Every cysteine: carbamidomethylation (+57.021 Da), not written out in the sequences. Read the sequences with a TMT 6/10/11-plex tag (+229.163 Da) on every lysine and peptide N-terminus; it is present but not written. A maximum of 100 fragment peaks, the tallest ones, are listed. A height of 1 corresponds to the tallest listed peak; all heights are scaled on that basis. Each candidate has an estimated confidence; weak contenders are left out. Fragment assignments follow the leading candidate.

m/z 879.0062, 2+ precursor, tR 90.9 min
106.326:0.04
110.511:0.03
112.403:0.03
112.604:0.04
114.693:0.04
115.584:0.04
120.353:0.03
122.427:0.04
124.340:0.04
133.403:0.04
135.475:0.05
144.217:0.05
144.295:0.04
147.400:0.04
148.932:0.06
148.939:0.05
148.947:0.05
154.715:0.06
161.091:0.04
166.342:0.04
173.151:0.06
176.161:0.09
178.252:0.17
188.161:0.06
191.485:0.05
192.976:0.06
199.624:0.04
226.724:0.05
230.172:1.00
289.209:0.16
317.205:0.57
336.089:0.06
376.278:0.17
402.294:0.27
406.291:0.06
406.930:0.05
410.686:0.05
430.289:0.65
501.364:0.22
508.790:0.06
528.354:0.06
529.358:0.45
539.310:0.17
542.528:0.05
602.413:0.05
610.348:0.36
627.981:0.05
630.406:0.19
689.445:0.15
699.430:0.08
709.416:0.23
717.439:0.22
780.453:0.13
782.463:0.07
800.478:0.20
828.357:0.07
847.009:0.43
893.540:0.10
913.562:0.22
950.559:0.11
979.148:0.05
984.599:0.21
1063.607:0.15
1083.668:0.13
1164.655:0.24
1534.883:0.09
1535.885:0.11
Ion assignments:
intact tag 230.172
a1+ 289.209
b1+ 317.205
y1+ 376.278
a2+ 402.294
b2+ 430.289
a3+ 501.364
b3+ 529.358
a4+ 602.413
y3+ 610.348
b4+ 630.406
a5+ 689.445
b5-H2O+ 699.430
y4+ 709.416
b5+ 717.439
y5+ 780.453
b6-CH4SO+ 800.478
parent-CH4SO++ 847.009
y6+ 893.540
b7-CH4SO+ 913.562
b8-CH4SO+ 984.599
y8-CH4SO+ 1063.607
b9-CH4SO+ 1083.668
y9-CH4SO+ 1164.655
Proposed sequence: SLVTSM(+15.99)LAVSM(+15.99)K [99%]
Modified residues: oxidation on M6 and oxidation on M11
Calculated monoisotopic mass: 1755.9880 Da
Error: +5.6 ppm
Explained intensity: 72%
Bond coverage: 10 of 11
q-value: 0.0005
Organism: Desulfitobacterium hafniense
Observed mass: 1755.998 Da

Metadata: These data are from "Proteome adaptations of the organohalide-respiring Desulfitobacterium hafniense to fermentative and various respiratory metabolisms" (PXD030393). Sample origin: Desulfitobacterium hafniense DCB-2. Experimental condition: strain: DCB-2; material: cells; extract: OFF-Gel peptide fraction; fraction: 12. Protein digestion was performed with trypsin. Measured on Orbitrap Fusion Lumos (HCD).